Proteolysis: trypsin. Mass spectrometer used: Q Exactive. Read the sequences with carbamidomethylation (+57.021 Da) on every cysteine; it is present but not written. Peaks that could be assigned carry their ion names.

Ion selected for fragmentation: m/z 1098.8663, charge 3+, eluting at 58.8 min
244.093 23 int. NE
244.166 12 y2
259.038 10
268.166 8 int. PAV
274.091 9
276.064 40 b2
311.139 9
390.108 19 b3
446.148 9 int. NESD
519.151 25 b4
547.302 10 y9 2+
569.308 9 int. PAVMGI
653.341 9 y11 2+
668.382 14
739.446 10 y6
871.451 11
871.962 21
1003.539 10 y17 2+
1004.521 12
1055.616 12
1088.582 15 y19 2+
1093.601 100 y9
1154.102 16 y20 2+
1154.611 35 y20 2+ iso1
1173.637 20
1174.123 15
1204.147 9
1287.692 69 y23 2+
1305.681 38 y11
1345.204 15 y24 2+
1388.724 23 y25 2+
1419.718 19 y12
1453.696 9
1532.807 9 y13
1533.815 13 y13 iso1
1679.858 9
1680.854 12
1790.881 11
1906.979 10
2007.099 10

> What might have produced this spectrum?
1. DCNESDPAVMGIVVQFLNPDPQERPELPK | 99%

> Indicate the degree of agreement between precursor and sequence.
With a calculated m/z of 1098.8638, the error comes to +2.2 ppm.

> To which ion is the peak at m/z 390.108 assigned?
m/z 390.108 corresponds to b3, i.e. the first 3 residues (DCN), charge 1+.